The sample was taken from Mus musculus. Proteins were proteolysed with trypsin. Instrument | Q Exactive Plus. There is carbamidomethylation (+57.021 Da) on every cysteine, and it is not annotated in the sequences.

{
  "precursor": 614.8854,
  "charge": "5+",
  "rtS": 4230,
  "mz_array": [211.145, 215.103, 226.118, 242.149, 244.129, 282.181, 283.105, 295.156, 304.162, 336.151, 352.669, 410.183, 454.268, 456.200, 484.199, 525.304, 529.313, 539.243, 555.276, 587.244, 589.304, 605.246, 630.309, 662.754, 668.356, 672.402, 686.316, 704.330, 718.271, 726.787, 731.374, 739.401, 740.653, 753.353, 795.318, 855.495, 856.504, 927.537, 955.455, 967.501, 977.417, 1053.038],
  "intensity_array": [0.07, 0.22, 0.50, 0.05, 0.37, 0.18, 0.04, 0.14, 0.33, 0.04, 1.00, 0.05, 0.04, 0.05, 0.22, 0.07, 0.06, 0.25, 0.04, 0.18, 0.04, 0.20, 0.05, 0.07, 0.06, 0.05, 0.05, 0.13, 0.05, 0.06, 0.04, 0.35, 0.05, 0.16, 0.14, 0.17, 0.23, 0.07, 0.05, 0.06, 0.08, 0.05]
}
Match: DVDKPLAIDKDSLAHQDTCEN[Deamidated]DREER, probability 99%
PTMs: deamidation on N21; Calculated monoisotopic mass: 3069.3945 Da; Error: -1.3 ppm; Backbone bonds with an ion: 13 of 25; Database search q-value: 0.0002; From protein: Ankyrin-2 (Ank2, Q8C8R3); Residues: 2760-2785; Organism: Mus musculus
Explained peaks: y2 (304.16); y4 (589.30); y4 2+ (295.16); y5 (704.33); y5 2+ (352.67); y6 2+ (410.18); y9 2+ (605.25); y10 2+ (662.75); y11 2+ (726.79); y12 2+ (795.32); b2 (215.10); b5 (555.28); b6 (668.36); b7 (739.40); b9 (967.50); y5-H2O (686.32); y11-NH3 2+ (718.27); internal PL (211.15); internal DK (244.13); internal PLA (282.18); internal DKPL (454.27)